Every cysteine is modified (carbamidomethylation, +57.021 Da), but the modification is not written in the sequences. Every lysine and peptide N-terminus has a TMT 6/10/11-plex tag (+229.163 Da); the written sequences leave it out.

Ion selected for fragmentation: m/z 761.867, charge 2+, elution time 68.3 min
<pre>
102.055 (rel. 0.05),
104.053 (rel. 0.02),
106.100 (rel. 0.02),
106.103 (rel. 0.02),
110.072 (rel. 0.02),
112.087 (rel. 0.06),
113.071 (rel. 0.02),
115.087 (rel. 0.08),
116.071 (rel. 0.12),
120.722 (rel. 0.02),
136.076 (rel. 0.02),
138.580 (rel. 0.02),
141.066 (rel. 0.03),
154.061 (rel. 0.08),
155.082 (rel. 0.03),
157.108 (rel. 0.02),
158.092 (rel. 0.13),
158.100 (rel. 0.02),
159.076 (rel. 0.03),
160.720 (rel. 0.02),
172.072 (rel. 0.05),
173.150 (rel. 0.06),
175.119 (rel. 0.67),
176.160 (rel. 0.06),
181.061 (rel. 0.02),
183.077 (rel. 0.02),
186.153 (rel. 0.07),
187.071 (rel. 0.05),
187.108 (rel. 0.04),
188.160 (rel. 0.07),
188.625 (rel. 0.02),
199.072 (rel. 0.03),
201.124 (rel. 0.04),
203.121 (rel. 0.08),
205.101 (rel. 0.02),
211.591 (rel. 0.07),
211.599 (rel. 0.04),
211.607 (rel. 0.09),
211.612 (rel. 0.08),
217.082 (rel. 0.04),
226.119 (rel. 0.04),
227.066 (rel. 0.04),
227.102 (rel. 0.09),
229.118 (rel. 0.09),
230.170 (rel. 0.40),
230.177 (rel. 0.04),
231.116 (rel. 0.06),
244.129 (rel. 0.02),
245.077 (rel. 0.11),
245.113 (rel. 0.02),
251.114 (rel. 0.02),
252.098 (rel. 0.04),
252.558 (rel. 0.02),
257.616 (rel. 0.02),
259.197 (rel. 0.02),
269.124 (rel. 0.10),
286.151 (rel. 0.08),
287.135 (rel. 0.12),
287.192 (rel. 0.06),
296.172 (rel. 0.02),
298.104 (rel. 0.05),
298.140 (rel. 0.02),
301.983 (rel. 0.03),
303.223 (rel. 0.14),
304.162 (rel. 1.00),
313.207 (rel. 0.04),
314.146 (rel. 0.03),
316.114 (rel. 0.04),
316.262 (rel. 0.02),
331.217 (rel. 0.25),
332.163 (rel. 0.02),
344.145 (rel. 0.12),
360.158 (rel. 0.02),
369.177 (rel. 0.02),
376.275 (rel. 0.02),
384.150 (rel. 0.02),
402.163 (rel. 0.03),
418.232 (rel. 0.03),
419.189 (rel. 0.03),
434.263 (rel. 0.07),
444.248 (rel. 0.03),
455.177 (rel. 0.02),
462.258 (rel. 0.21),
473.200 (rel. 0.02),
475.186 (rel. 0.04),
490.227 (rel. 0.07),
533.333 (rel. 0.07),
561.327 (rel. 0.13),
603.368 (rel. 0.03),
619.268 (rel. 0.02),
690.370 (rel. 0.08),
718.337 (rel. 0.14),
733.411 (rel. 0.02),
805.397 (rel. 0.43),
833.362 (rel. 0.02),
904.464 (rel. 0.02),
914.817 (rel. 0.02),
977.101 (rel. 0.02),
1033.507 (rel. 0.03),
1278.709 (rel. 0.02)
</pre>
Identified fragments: y1 (175.119); y2 (304.162); y3 (419.189); y4 (490.227); y5 (619.268); y6 (718.337); y7 (833.362); b1 (331.217); b2 (462.258); b3 (561.327); b4 (690.370); b5 (805.397); b6 (904.464); b7 (1033.507); y1-H2O (157.108); y1-NH3 (158.092); y2-H2O (286.151); y2-NH3 (287.135); y3-NH3 (402.163); y4-NH3 (473.200); b2-H2O (444.248); a1 (303.223); a2 (434.263); a3 (533.333); int. AD-CO (159.076); int. AD (187.071); int. VE-CO (201.124); int. MV-CO (203.121); int. ED-CO (217.082); int. ED-H2O (227.066); int. VE (229.118); int. MV (231.116); int. ED (245.077); int. EAD-H2O (298.104); int. EAD (316.114); int. VED (344.145); int. MVE (360.158); int. MVED (475.186); E immonium (102.055); M immonium (104.053); R-NH3 immonium (112.087); cleaved tag (230.170)
Candidate: TMVEDVEADER (confidence 99%)
Calculated mass: 1521.7184 Da | Explained intensity: 70% | Source protein: DNA primase large subunit (Prim2, Q9VPH2) | Organism: Drosophila melanogaster | Measured neutral mass: 1521.719 Da

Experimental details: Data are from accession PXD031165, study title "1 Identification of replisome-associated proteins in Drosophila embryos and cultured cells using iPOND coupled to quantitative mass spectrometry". The biological source of the sample is Drosophila melanogaster. Sample conditions: material: whole embryos; time: 3-5 h after egg laying (post-MZT); extract: iPOND streptavidin pull-down of EdU-labelled nascent chromatin; multiplexed conditions: EdU pulse and thymidine chase replicates. Enzyme used for proteolysis: trypsin. Precursor fragmentation: HCD.